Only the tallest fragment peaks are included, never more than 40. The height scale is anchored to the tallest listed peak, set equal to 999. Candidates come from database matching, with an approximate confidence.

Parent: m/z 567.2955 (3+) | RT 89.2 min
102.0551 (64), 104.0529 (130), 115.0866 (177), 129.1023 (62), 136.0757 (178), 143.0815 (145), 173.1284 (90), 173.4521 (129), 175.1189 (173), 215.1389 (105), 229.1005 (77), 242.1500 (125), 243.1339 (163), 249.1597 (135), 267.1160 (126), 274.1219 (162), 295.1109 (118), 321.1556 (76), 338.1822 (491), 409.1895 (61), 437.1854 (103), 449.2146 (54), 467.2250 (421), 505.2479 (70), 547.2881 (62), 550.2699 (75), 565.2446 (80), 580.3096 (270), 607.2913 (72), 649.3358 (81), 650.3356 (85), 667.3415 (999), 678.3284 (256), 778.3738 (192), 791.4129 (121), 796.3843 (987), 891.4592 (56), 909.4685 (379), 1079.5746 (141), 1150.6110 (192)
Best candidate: AAMYIAGLLESLEYR
Estimated probability: 0.99
Chemical formula: C77H122N18O23S; Theoretical neutral mass: 1698.8651 Da; Intensity explained: 90%; Protein: 4-hydroxy-tetrahydrodipicolinate synthase (dapA, A0AA86DZF3); Order taken from the database: none
Peaks accounted for:
102.0551 64 E immonium
104.0529 130 M immonium
115.0866 177 a2
129.1023 62 none
136.0757 178 Y immonium
143.0815 145 b2
173.1284 90 none
173.4521 129 none
175.1189 173 y1
215.1389 105 int(LE-28)
229.1005 77 none
242.1500 125 int(IAG)
243.1339 163 int(LE)
249.1597 135 none
267.1160 126 int(MY-28)
274.1219 162 b3
295.1109 118 int(MY)
321.1556 76 y2-17
338.1822 491 y2
409.1895 61 a4
437.1854 103 b4
449.2146 54 y3-18
467.2250 421 y3
505.2479 70 none
547.2881 62 none
550.2699 75 b5
565.2446 80 none
580.3096 270 y4
607.2913 72 none
649.3358 81 y5-18
650.3356 85 a7
667.3415 999 y5
678.3284 256 b7
778.3738 192 y6-18
791.4129 121 b8
796.3843 987 y6
891.4592 56 y7-18
909.4685 379 y7
1079.5746 141 y9
1150.6110 192 y10

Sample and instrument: The study covers Sulfurospirillum multivorans and Sulfurospirillum cavolei NBRC 109482. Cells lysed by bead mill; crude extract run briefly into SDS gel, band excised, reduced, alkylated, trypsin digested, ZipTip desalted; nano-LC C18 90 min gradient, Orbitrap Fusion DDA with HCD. The sample: material: cells; extract: crude extract, short SDS gel cleanup. Proteins were proteolysed with trypsin. Spectra from Orbitrap Fusion, fragmentation method HCD.